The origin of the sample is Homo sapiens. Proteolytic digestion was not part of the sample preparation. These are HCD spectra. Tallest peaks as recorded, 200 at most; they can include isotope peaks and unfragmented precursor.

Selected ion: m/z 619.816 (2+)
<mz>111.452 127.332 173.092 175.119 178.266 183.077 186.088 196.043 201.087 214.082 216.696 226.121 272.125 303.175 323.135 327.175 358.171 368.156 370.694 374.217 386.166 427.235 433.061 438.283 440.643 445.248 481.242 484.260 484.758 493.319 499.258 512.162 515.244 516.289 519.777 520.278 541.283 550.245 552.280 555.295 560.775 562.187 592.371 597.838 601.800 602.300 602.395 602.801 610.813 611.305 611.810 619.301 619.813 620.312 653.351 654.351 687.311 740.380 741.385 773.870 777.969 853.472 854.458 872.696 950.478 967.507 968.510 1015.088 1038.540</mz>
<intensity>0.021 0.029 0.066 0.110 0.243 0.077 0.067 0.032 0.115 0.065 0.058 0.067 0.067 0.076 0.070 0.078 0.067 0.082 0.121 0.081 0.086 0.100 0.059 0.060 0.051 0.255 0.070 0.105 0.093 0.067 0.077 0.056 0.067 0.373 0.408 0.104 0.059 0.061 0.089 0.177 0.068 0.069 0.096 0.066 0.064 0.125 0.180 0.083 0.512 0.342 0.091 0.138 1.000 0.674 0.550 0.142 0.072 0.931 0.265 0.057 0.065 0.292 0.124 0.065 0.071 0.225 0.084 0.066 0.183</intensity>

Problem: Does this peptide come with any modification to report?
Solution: No modification to report.

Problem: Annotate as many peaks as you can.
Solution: 175.119 y1, 303.175 y2, 374.217 y3, 445.248 y4, 516.289 y5, 653.351 y6, 327.175 y6++, 740.380 y7, 370.694 y7++, 853.472 y8, 427.235 y8++, 967.507 y9, 484.260 y9++, 1038.540 y10, 519.777 y10++, 555.295 y11++, 201.087 b2, 272.125 b3, 386.166 b4, 499.258 b5, 950.478 y9-NH3, 183.077 b2-H2O, 368.156 b4-H2O, 481.242 b5-H2O, 173.092 a2, 358.171 a4, 610.813 p-H2O++, 611.305 p-NH3++, 619.813 p++, 186.088 int(AN), 484.758 y9++ 13C, 520.278 y10++ 13C, 611.810 p-NH3++ 13C, 620.312 p++ 13C, 654.351 y6 13C, 741.385 y7 13C, 968.510 y9 13C

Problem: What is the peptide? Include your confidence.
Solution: EAANLSHAAAQR (confident, 99%)